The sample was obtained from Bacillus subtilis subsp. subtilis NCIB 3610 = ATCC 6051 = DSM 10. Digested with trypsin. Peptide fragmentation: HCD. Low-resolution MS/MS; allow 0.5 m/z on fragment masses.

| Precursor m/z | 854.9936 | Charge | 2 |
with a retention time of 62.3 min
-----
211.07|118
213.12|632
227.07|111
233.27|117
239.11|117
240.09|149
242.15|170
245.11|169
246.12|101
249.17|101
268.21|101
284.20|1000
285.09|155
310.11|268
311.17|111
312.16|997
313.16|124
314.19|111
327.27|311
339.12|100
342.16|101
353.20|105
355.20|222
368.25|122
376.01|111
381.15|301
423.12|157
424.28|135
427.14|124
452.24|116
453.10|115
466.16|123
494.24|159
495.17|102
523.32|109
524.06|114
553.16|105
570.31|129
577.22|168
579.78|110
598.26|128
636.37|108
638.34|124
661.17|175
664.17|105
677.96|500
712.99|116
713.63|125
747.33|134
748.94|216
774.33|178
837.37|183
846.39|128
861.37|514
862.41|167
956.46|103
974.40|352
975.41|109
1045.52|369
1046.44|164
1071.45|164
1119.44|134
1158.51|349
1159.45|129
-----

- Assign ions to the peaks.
  m/z 284.20: b3
m/z 312.16: y2
m/z 213.12: b2
m/z 861.37: y7
m/z 677.96: y12^2
m/z 1045.52: y9
m/z 974.40: y8
m/z 1158.51: y10
m/z 327.27: a4
m/z 355.20: b4
m/z 748.94: y14^2
m/z 774.33: y6
m/z 661.17: y5
m/z 862.41: y7+i
m/z 1046.44: y9+i
m/z 1159.45: y10+i
m/z 427.14: y3
m/z 452.24: b5
m/z 579.78: y10^2
m/z 523.32: a6 or y9^2
m/z 975.41: y8+i
m/z 636.37: a7
m/z 956.46: y8-H2O

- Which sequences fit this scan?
  IVAAPVLALSLSFDHR
How sure: high
Other candidates: none

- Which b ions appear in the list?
  b2, b3, b4 and b5.

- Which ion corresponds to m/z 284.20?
  m/z 284.20 is b3: the first 3 residues (IVA), charge 1+.